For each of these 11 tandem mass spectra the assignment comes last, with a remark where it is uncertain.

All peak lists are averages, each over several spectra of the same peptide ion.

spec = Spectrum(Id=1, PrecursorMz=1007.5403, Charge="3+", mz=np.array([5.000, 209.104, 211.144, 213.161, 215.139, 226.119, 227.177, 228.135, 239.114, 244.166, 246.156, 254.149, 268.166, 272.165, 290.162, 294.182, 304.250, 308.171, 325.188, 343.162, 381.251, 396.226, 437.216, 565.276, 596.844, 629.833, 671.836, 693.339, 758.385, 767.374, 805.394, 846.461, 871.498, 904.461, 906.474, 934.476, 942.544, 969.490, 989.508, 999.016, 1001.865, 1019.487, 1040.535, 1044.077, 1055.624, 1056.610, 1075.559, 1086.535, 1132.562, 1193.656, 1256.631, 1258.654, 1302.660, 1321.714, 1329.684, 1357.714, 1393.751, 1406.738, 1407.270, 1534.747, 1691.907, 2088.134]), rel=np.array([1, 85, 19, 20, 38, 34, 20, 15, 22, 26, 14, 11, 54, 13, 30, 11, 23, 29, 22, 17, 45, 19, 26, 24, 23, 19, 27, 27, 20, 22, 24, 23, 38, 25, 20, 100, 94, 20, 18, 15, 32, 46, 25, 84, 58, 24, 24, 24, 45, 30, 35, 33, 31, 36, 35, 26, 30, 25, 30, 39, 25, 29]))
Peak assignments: 209.104 b2, 211.144 internal LP, 226.119 internal PQ, 228.135 internal QV, 246.156 y2, 290.162 b3-18, 308.171 b3, 325.188 internal PQV, 396.226 internal PQVA, 437.216 b4, 565.276 b5, 596.844 y11^2, 629.833 b11^2, 693.339 b6, 758.385 b13^2, 846.461 y15^2, 871.498 y8, 906.474 b16-17^2, 934.476 b8, 942.544 y9, 1001.865 p-17^3, 1044.077 y19^2, 1055.624 y10, 1056.610 y10 isotope, 1075.559 b19^2, 1258.654 b11, 1321.714 y12, 1329.684 b12, 1406.738 y25^2, 1691.907 y15
Suggested sequence: HAVEQQQLPQVAWLAEHLAAQLEAIAR
Confidence: very strong
Modifications: none

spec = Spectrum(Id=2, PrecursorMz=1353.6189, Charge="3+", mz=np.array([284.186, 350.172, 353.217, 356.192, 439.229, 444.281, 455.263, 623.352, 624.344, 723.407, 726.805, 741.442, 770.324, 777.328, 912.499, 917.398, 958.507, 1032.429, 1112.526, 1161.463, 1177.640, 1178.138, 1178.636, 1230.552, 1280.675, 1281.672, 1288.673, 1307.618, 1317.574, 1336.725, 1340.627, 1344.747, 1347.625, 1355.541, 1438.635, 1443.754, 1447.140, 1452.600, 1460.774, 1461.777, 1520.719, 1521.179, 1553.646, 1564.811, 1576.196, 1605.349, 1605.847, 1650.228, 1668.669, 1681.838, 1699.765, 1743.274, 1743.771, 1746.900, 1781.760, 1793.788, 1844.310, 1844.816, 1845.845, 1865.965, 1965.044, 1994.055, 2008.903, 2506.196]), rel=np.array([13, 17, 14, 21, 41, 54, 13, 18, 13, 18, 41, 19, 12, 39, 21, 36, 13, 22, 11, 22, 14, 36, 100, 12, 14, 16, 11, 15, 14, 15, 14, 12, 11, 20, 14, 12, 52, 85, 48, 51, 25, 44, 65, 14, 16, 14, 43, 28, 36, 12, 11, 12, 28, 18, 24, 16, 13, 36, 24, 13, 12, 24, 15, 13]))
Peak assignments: 353.217 b4-18, 439.229 y3, 726.805 y12^2, 770.324 y6, 777.328 y13^2, 917.398 y7, 1032.429 y8, 1161.463 y9, 1317.574 y22^2, 1347.625 p-18^3, 1355.541 y11, 1438.635 y24-18^2, 1452.600 y12, 1553.646 y13, 1576.196 y26-18^2, 1668.669 y14, 1743.771 y29^2, 1781.760 y15, 1844.816 y31^2, 2506.196 b22
Suggested sequence: GISITTSVMQFPYHDC[+57.0215]LVN[+0.9840]LLDTPGHEDFSEDTYR
Confidence: strong
Modifications: carbamidomethylation on C16 and deamidation on N19

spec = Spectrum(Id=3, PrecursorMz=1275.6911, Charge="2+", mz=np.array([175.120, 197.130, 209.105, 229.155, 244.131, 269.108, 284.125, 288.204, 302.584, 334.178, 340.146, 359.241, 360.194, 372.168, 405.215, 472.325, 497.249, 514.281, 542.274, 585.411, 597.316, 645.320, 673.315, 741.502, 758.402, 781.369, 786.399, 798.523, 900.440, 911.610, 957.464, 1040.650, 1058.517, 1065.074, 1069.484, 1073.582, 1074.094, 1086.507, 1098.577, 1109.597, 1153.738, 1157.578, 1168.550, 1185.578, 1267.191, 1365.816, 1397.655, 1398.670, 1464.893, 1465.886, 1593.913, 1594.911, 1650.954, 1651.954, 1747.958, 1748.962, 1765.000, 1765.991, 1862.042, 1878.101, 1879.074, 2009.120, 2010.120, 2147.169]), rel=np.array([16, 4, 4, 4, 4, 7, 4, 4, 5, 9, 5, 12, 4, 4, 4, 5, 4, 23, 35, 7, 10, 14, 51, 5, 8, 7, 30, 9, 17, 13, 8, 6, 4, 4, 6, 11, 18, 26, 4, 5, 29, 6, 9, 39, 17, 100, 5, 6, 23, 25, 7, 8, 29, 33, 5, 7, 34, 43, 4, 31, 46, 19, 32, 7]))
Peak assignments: 175.120 y1, 197.130 internal VP, 209.105 internal AH, 269.108 internal HM, 288.204 y2, 334.178 b3, 340.146 internal AHM, 359.241 y3, 372.168 internal YAH, 405.215 b4, 472.325 y4, 514.281 a5, 542.274 b5, 585.411 y5, 645.320 a6, 673.315 b6, 741.502 y7, 758.402 a7, 786.399 b7, 798.523 y8, 900.440 b8, 911.610 y9, 957.464 b9, 1040.650 y10, 1058.517 a10, 1065.074 y20-17^2, 1069.484 b10-17, 1086.507 b10, 1153.738 y11, 1157.578 a11, 1168.550 b11-17, 1185.578 b11, 1267.191 p-17^2, 1365.816 y13, 1397.655 b13, 1398.670 b13 isotope, 1464.893 y14, 1465.886 y14 isotope, 1650.954 y16, 1651.954 y16 isotope, 1747.958 y17-17, 1748.962 y17-17 isotope, 1765.000 y17, 1765.991 y17 isotope, 2009.120 y19, 2010.120 y19 isotope
Suggested sequence: GLYAHMLNGEVPDLELGGVLIALR
Confidence: very strong
Modifications: none

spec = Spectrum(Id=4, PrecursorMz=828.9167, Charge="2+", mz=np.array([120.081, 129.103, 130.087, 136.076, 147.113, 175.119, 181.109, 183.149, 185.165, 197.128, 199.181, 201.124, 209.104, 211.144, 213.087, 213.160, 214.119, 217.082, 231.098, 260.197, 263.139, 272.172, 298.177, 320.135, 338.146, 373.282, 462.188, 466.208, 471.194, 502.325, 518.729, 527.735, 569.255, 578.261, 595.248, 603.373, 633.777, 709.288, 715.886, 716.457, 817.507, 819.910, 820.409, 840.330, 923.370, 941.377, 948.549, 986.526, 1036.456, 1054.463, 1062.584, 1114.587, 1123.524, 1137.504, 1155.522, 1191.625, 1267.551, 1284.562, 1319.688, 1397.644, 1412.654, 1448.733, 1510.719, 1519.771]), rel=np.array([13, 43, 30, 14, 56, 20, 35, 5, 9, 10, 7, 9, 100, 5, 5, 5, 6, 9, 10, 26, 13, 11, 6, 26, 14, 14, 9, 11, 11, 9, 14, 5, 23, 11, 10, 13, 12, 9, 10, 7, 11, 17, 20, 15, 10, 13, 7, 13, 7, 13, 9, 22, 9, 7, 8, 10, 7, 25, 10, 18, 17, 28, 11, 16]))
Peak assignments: 129.103 y1-18, 130.087 y1-17, 147.113 y1, 181.109 a2, 209.104 b2, 213.087 internal TE-18, 231.098 internal TE, 260.197 y2, 320.135 b3-18, 338.146 b3, 373.282 y3, 462.188 b8-18^2, 466.208 b4, 471.194 b8^2, 502.325 y4, 518.729 b9-18^2, 527.735 b9^2, 569.255 b10-18^2, 578.261 b10^2, 595.248 b5, 603.373 y5, 633.777 b11-18^2, 709.288 b6, 716.457 y6, 817.507 y7, 819.910 p-18^2, 820.409 p-17^2, 840.330 b7, 923.370 b8-18, 941.377 b8, 948.549 y8, 1036.456 b9-18, 1054.463 b9, 1062.584 y9, 1137.504 b10-18, 1155.522 b10, 1191.625 y10, 1284.562 b11, 1319.688 y11, 1397.644 b12, 1448.733 y12, 1510.719 b13, 1519.771 y13
Suggested sequence: HAEQENMTLTELIK
Confidence: very strong
Modifications: none

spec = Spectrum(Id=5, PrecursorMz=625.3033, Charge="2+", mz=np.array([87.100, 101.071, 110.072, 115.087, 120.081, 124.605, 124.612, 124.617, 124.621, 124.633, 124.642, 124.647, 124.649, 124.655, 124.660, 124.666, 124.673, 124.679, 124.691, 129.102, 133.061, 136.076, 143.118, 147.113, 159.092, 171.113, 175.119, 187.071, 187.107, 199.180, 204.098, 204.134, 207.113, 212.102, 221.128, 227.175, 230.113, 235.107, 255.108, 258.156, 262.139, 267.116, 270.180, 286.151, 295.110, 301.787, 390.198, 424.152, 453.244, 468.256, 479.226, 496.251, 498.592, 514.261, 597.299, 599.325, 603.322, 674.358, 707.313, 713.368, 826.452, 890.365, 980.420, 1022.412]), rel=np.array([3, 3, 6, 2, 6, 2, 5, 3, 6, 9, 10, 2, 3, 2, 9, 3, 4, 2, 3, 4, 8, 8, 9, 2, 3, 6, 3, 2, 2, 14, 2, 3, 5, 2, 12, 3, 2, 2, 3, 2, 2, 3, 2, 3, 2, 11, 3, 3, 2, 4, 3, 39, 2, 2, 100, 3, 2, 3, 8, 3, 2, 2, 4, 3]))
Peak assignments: 101.071 imm. Q, 129.102 y1-18, 143.118 a2, 147.113 y1, 159.092 imm. W, 171.113 b2, 270.180 b3, 707.313 y7, 980.420 y9
Suggested sequence: GIVSWGSGC[+57.0215]AQK
Confidence: moderate
Also possible: M[+15.9949]FEINPVNNR - very weak

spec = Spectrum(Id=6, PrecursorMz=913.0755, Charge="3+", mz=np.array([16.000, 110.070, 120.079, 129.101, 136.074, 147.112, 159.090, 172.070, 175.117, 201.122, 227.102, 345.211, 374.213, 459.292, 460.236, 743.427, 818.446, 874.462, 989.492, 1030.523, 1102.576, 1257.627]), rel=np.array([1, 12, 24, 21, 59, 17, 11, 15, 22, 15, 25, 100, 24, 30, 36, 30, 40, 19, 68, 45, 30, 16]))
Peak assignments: 129.101 y1-18, 136.074 imm. Y, 147.112 y1, 172.070 b2, 345.211 y3, 460.236 y4, 743.427 y7, 874.462 y8, 989.492 y9, 1102.576 y10
Suggested sequence: GNYGYNAATEEYGNMIDMGILDPTK
Confidence: strong
Modifications: none

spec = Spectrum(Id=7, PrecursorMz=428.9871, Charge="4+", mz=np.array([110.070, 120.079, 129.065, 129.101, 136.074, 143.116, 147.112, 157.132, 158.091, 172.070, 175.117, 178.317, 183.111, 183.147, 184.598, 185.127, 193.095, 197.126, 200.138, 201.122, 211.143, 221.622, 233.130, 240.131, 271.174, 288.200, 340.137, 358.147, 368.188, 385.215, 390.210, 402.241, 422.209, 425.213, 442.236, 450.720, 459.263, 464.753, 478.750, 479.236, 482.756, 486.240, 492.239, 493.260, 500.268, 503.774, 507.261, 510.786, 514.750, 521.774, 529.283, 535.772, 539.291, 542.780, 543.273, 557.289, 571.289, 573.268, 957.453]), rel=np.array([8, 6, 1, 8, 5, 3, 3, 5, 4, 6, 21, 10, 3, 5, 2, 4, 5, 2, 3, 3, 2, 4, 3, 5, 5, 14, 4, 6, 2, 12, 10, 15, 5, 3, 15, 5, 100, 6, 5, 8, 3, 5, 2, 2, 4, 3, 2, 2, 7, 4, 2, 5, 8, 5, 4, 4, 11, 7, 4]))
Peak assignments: 110.070 imm. H, 129.065 internal AG, 136.074 imm. Y, 157.132 internal LA-28, 158.091 y1-17, 172.070 internal GN, 175.117 y1, 183.147 internal PI-28, 185.127 internal LA, 193.095 a2, 211.143 internal PI, 221.622 y4-17^2, 271.174 y2-17, 288.200 y2, 340.137 b3-18, 358.147 b3, 385.215 y3-17, 402.241 y3, 422.209 b7^2, 442.236 y4-17, 459.263 y4, 478.750 b8^2, 486.240 b4, 542.780 b10^2, 543.273 b10^2 isotope, 571.289 b11^2
Suggested sequence: GYHKPIM[+15.9949]LAGGIGNIR
Confidence: very strong
Modifications: oxidation on M7

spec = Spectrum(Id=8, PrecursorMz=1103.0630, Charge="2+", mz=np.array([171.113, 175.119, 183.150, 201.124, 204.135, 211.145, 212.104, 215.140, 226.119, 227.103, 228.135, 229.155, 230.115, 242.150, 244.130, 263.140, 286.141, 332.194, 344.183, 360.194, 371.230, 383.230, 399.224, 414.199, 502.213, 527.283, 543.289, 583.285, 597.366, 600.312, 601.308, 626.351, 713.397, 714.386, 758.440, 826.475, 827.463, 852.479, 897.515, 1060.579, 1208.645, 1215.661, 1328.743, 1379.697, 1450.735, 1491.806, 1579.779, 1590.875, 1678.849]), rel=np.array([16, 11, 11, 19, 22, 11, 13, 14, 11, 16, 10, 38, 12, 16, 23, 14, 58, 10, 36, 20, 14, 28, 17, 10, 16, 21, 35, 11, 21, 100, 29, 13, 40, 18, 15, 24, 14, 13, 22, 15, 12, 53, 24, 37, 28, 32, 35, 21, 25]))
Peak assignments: 171.113 b2, 204.135 y2, 212.104 internal PN, 228.135 internal QV, 242.150 internal LQ, 286.141 b3, 332.194 y4, 371.230 a4, 399.224 b4, 527.283 b5, 543.289 y6, 583.285 y7-17, 600.312 y7, 601.308 y7 isotope, 626.351 b6, 713.397 y8, 826.475 y9, 897.515 y10, 1060.579 y11, 1450.735 y15, 1579.779 y16, 1678.849 y17
Suggested sequence: GIDLQVEAGDFYALLGPNGAGK
Confidence: very strong
Modifications: none

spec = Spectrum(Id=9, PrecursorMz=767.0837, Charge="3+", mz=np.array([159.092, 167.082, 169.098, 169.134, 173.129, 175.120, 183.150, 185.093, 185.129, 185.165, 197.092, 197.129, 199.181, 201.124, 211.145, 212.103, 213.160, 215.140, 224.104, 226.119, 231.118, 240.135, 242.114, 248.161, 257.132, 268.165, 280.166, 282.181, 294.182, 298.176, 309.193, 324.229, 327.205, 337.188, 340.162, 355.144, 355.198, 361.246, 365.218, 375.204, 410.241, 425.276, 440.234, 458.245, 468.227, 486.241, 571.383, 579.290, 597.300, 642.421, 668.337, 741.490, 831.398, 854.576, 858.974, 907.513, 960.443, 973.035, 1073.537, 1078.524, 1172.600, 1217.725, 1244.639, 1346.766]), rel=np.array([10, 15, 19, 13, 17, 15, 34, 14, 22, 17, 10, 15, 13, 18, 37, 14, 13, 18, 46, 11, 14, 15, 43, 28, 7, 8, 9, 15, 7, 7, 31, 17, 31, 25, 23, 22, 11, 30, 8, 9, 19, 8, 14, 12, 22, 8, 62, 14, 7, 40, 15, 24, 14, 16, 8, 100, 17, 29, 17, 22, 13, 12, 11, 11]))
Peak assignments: 167.082 internal PS-18, 169.098 internal AP, 173.129 internal SI-28, 183.150 internal PI-28, 185.093 internal PS, 185.165 internal LV-28, 197.129 internal LT-18, 201.124 internal SI, 211.145 internal PI, 212.103 internal PGG, 213.160 internal LV, 215.140 internal LT, 224.104 b3-18, 242.114 b3, 248.161 y2, 268.165 internal VAP, 280.166 internal PSI-18, 282.181 internal API, 298.176 internal PSI, 324.229 internal PIL, 327.205 a4, 337.188 b4-18, 340.162 internal PGGQ, 355.198 b4, 361.246 y3, 425.276 internal PILT, 458.245 a5, 468.227 b5-18, 486.241 b5, 571.383 y5, 597.300 internal PGGQKE, 642.421 y6, 741.490 y7, 854.576 y8, 907.513 y17^2, 973.035 y18^2, 1217.725 y11, 1346.766 y12
Suggested sequence: GPSIMPGGQKEAYELVAPILTK
Confidence: very strong
Modifications: none

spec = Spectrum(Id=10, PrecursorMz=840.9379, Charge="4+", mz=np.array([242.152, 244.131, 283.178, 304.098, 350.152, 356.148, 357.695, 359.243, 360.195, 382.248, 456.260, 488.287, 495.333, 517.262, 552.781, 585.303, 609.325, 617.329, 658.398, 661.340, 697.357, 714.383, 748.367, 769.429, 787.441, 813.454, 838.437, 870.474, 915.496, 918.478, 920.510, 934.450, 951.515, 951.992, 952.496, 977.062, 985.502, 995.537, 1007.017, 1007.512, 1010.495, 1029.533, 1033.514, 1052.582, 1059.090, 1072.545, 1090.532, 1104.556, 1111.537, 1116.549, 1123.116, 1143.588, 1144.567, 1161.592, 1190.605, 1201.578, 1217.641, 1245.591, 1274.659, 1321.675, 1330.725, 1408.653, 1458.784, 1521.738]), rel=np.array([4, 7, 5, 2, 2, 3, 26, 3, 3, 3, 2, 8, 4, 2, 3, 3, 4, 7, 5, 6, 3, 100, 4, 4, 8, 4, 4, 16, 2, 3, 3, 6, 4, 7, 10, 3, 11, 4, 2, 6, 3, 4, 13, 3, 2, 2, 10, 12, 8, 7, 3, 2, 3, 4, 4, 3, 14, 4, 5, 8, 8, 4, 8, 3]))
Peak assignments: 242.152 internal IQ, 283.178 internal PGK, 304.098 internal MDG, 350.152 internal YW, 356.148 internal PEE, 357.695 y6^2, 359.243 y3, 382.248 internal PGKV, 456.260 b5, 488.287 y4, 495.333 internal PGKVL, 517.262 b9^2, 552.781 b10^2, 585.303 b6, 609.325 b11^2, 617.329 y5, 658.398 internal PGKVLY, 697.357 y6-17, 714.383 y6, 748.367 b7, 813.454 y7, 870.474 y8, 920.510 b17^2, 934.450 b8, 951.992 y17^2, 952.496 y17^2 isotope, 977.062 b18^2, 985.502 y9, 1007.017 y18-18^2, 1007.512 y18-17^2, 1033.514 b9, 1104.556 b10, 1116.549 y10, 1123.116 b20^2, 1217.641 b11, 1245.591 y11, 1274.659 b23^2, 1330.725 b12, 1408.653 y12, 1458.784 b13, 1521.738 y13
Suggested sequence: GKGNVEYWVALIQPGKVLYEMDGVPEELAR
Confidence: very strong
Modifications: none

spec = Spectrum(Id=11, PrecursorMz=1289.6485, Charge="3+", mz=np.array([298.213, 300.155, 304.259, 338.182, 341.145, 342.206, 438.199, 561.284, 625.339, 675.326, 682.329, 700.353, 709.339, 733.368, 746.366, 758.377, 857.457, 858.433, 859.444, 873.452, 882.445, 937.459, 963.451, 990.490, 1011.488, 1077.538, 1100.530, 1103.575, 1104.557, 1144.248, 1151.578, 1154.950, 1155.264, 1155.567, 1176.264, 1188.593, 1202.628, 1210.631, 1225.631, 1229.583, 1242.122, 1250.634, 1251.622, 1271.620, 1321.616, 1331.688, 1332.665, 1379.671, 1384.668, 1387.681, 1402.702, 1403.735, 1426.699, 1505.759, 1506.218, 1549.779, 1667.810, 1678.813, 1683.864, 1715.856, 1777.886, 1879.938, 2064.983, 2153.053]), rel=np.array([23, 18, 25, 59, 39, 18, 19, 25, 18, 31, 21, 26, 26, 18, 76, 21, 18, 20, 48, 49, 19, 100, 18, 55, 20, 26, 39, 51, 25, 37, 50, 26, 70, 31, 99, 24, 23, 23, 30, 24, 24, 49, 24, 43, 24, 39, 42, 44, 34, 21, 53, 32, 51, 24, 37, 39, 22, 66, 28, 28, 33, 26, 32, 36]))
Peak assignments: 338.182 y2, 341.145 b4, 438.199 b5, 733.368 b8, 873.452 y8-64, 937.459 y8, 1151.578 y10, 1242.122 y23^2, 1250.634 y11, 1251.622 y11 isotope, 1271.620 b12, 1384.668 b13, 1387.681 y12, 1667.810 b16
Suggested sequence: GPGEPPPTLFDYLPADGLLVVDESHVTIPQIGGM[+15.9949]YR
Confidence: strong
Modifications: oxidation on M34

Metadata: Source species: Escherichia coli. Frag. method: HCD.